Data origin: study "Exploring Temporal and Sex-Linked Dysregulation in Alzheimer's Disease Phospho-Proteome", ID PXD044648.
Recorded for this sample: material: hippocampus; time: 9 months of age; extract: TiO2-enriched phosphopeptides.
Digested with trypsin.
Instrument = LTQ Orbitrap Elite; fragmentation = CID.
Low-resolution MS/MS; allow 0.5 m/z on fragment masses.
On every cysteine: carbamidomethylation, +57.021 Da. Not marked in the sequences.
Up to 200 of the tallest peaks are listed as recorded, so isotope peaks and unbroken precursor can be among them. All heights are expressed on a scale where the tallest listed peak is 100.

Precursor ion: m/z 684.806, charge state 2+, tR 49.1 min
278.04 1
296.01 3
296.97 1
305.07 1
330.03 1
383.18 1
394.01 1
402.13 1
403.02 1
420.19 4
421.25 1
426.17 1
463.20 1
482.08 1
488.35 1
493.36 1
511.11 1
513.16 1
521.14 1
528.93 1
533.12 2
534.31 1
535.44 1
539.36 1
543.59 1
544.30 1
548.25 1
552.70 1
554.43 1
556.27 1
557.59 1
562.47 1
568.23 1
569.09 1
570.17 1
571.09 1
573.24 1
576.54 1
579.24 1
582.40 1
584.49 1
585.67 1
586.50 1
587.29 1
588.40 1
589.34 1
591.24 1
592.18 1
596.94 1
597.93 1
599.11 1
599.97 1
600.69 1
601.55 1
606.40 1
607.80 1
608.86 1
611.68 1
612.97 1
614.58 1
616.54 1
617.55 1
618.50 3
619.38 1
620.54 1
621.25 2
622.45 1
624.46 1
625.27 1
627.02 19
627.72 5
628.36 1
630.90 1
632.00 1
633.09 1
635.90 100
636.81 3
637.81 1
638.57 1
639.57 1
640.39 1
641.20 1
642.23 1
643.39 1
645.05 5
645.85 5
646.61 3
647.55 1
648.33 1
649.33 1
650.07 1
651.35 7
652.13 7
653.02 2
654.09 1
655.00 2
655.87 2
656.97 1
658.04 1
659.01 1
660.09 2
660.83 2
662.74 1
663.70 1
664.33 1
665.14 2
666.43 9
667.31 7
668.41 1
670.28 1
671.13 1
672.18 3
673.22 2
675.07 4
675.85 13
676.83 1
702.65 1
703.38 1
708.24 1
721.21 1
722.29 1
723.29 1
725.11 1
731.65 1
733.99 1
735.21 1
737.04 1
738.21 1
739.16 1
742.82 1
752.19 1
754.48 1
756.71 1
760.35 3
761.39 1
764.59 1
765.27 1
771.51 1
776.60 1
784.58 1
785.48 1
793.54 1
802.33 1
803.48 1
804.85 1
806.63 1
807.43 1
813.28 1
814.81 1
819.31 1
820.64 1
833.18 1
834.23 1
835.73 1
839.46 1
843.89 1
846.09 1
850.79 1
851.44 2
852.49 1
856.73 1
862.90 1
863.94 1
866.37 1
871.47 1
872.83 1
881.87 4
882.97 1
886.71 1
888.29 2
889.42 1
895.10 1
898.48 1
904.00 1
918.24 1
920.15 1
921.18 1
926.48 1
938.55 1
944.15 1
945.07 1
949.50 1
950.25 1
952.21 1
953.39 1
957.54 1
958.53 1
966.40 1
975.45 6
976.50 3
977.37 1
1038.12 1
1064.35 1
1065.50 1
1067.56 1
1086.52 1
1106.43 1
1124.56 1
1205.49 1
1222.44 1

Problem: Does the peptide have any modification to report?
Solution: Yes, modified as follows: phosphorylation on S1.

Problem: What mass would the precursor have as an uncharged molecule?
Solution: The m/z less the proton mass (1.00728), all multiplied by 2, is 1367.597 Da.

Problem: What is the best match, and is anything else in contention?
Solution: S(+79.97)PESQNLIDGTK
Probability: 99%

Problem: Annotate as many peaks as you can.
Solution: 296.01 b3-H3PO4 | 420.19 y4 | 421.25 y4 M+1 | 533.12 y5 | 534.31 y5 M+1 | 635.90 precursor-H3PO4(2+) | 675.85 precursor-H2O(2+) | 760.35 y7 | 761.39 y7 M+1 | 851.44 b8-H3PO4 | 852.49 b8-H3PO4 M+1 | 975.45 y9 | 976.50 y9 M+1

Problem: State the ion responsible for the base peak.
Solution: That peak, m/z 635.90, is precursor-H3PO4(2+): the whole peptide after loss of phosphoric acid.

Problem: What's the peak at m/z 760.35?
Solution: m/z 760.35 is identified as y7, representing the last 7 residues (NLIDGTK), charge 1+.

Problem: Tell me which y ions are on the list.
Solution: y4, y5, y7 and y9.

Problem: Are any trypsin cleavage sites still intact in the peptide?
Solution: Missed sites: 0.